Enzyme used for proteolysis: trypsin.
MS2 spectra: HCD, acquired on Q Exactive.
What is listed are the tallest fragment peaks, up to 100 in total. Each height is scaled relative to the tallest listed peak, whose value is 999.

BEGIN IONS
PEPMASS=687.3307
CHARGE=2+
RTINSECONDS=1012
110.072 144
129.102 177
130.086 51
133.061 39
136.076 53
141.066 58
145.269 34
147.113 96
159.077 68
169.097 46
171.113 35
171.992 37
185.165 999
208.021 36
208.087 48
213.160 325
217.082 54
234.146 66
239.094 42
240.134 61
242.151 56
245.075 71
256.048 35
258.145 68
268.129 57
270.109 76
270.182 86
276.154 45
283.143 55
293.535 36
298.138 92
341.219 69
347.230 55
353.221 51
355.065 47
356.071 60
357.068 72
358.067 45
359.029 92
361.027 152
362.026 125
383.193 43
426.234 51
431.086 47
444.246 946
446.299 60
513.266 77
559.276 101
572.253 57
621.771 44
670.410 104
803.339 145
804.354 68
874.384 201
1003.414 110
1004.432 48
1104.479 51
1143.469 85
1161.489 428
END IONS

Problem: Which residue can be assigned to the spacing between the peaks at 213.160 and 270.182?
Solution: They sit 57.022 apart, and that matches glycine (G) (residue mass 57.021).

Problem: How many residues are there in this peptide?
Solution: 13 residues.

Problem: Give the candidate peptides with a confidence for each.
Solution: LVGTEADEDPAEK, probability 99%

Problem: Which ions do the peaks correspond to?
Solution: 185.165 (a2) | 444.246 (y4) | 1161.489 (y11) | 213.160 (b2) | 874.384 (y8) | 129.102 (y1-H2O) | 803.339 (y7) | 1003.414 (y9) | 559.276 (y5) | 147.113 (y1) | 298.138 (internal PAE) | 270.182 (b3) | 1143.469 (y11-H2O) | 245.075 (internal DE) | 258.145 (y2-H2O) | 159.077 (internal GT) | 141.066 (internal GT-H2O) | 572.253 (y11-H2O^2) | 217.082 (internal DE-CO) | 130.086 (y1-NH3) | 1104.479 (y10) | 426.234 (y4-H2O) | 353.221 (b4-H2O) | 169.097 (internal PA) | 276.154 (y2) | 621.771 (y12-H2O^2)

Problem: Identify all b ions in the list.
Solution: b2 and b3.